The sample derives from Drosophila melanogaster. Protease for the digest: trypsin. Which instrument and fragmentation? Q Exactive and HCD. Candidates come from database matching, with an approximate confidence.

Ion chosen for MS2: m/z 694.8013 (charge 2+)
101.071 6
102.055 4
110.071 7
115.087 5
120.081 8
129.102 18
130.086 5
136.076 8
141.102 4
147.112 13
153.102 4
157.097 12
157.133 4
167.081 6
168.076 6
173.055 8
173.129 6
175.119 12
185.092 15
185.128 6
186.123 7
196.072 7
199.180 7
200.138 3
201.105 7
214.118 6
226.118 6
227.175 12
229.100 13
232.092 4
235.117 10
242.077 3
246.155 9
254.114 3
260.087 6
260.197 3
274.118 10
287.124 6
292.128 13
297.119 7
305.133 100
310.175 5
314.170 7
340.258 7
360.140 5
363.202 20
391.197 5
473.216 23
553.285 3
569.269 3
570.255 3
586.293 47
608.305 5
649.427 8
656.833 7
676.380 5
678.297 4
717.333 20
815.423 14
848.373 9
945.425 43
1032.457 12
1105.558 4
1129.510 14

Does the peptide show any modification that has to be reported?
No modifications to list.

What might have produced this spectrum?
* DGSPSPMMPNEAR 99%

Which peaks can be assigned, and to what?
y1 (175.119), y2 (246.155), y5 (586.293), y6 (717.333), y7 (848.373), y8 (945.425), y8++ (473.216), y9 (1032.457), y10 (1129.510), b2 (173.055), b3 (260.087), y5-NH3 (569.269), b3-H2O (242.077), a3 (232.092), int(PMM) (360.140), imm E (102.055)

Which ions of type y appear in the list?
y1, y2, y5, y6, y7, y8, y9 and y10.

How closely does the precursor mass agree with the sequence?
The theoretical m/z is 694.8003, which gives an error of +1.4 ppm.

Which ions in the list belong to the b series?
b2 and b3.

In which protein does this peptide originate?
DNA-directed RNA polymerase II subunit RPB2 (Polr2B, P08266), residues 103 to 115.